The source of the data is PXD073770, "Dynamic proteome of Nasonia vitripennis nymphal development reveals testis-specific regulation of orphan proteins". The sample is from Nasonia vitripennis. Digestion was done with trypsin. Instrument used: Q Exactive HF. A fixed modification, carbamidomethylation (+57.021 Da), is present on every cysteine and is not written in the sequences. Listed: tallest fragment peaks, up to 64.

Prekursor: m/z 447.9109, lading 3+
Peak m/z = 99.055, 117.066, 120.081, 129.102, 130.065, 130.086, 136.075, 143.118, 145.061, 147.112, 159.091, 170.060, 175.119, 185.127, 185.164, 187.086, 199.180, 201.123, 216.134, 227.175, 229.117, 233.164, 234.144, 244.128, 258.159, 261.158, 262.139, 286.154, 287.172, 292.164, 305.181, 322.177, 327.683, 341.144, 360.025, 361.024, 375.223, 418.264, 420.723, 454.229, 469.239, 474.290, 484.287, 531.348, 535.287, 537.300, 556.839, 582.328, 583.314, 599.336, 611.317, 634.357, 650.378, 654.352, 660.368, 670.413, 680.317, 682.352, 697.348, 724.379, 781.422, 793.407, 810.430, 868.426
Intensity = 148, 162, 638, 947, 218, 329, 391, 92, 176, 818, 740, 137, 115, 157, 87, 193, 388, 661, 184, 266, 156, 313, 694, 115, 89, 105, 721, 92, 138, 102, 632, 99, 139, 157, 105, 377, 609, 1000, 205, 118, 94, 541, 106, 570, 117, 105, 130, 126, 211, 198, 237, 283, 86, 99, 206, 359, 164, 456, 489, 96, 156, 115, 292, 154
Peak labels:
- 147.112: y1+ +K
- 418.264: y4+ +ASI
- 531.348: y5+ +L
- 145.061: b2+ +GS
- 244.128: b3+ +V
- 129.102: y1-H2O+
- 130.086: y1-NH3+
- 201.123: y4-NH3++
- 117.066: a2+
- 216.134: a3+
- 136.075: imm Y
Peptide candidates:
- GSVKM[Oxidation]EYLASIK | 0.85
PTMs: oxidation on M5
Chemical formula: C59H100N14O19S
Calculated mass: 1340.7010 Da
Precursor mass error: +7.4 ppm
Explained intensity: 29%
Cleavages seen: 5 of 11
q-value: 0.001
Protein: Uncharacterized protein (100123424, A0A7M7G8G8)
Protein's organism: Nasonia vitripennis
Neutral mass: 1340.711 Da